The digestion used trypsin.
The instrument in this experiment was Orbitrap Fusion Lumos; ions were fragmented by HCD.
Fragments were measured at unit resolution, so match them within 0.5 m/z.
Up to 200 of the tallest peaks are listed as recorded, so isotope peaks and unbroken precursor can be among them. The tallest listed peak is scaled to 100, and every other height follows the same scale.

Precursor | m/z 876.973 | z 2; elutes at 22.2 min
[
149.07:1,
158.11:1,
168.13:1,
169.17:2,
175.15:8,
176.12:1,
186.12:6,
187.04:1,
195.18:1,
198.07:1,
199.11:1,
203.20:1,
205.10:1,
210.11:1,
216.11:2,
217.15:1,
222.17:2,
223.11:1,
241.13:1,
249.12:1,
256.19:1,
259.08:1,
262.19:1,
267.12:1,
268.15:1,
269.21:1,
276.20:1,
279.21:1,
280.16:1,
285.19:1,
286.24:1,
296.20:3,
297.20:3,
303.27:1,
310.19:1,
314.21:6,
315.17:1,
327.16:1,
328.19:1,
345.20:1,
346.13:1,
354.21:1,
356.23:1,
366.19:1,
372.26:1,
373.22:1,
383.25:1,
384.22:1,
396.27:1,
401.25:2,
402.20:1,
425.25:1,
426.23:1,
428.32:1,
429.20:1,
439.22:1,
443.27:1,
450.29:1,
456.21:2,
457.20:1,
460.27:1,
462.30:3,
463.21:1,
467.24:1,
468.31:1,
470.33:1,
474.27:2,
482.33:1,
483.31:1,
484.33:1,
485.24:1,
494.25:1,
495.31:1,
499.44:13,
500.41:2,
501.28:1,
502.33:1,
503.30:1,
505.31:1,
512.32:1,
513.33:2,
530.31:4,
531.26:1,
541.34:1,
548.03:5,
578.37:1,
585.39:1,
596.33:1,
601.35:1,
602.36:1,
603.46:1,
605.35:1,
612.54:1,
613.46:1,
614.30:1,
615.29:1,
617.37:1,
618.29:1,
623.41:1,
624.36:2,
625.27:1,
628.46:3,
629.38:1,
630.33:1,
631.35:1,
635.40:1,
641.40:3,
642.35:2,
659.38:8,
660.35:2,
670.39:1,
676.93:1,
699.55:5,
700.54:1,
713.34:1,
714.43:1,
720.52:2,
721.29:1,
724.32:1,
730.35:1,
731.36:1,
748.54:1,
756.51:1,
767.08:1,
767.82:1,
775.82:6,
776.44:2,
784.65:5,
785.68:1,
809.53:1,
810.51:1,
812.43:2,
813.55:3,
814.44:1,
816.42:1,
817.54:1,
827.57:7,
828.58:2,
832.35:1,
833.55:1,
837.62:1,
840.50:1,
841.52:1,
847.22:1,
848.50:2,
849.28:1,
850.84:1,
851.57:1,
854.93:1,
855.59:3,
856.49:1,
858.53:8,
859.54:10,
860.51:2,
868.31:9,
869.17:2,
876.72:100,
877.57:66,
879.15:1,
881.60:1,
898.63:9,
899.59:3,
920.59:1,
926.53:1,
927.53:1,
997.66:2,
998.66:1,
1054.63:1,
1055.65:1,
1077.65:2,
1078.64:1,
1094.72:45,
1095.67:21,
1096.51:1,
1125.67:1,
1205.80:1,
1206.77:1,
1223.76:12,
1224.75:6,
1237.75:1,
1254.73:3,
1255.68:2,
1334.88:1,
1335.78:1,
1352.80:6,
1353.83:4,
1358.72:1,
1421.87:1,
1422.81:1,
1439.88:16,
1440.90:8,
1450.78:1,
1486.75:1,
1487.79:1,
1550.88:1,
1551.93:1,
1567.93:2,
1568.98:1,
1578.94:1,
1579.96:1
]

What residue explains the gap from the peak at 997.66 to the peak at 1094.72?
The observed gap, 97.06, agrees with the residue mass of proline (P), 97.05.

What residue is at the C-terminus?
Arginine, R.

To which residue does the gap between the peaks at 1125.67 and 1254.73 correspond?
Measured gap 129.06 versus residue mass 129.04: a match to glutamate (E).

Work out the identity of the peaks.
169.17 b2-NH3
175.15 y1
186.12 b2
296.20 b3-H2O
303.27 y2
314.21 b3
383.25 b4-H2O
401.25 b4
402.20 b4 isotope
499.44 y4
500.41 y4 isotope
502.33 a5
512.32 b5-H2O
513.33 b5-NH3
530.31 b5
531.26 b5 isotope
548.03 y10^2
628.46 y5
629.38 y5 isotope
631.35 a6
641.40 b6-H2O
659.38 b6
660.35 b6 isotope
699.55 y6
700.54 y6 isotope
756.51 b7
784.65 y14^2
827.57 y7
828.58 y7 isotope
848.50 y15^2
855.59 b8
856.49 b8 isotope
868.31 parent-H2O^2
898.63 y8
899.59 y8 isotope
926.53 b9
927.53 b9 isotope
997.66 y9
998.66 y9 isotope
1054.63 b10
1055.65 b10 isotope
1077.65 y10-NH3
1078.64 y10-NH3 isotope
1094.72 y10
1095.67 y10 isotope
1125.67 b11
1206.77 y11-NH3
1223.76 y11
1224.75 y11 isotope
1254.73 b12
1255.68 b12 isotope
1352.80 y12
1353.83 y12 isotope
1421.87 y13-H2O
1422.81 y13-H2O isotope
1439.88 y13
1440.90 y13 isotope
1567.93 y14
1568.98 y14 isotope
1578.94 b15
1579.96 b15 isotope

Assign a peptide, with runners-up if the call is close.
#1 GKQSEEPVAQAEPVKR	secure

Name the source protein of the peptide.
Archaic translocase outer mitochondrial membrane 40 (Tb09.211.1240, Q38E31), residues 8 to 23.

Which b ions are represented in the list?
b2, b3, b4, b5, b6, b7, b8, b9, b10, b11, b12 and b15.

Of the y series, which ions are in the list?
y1, y2, y4, y5, y6, y7, y8, y9, y10, y11, y12, y13, y14 and y15.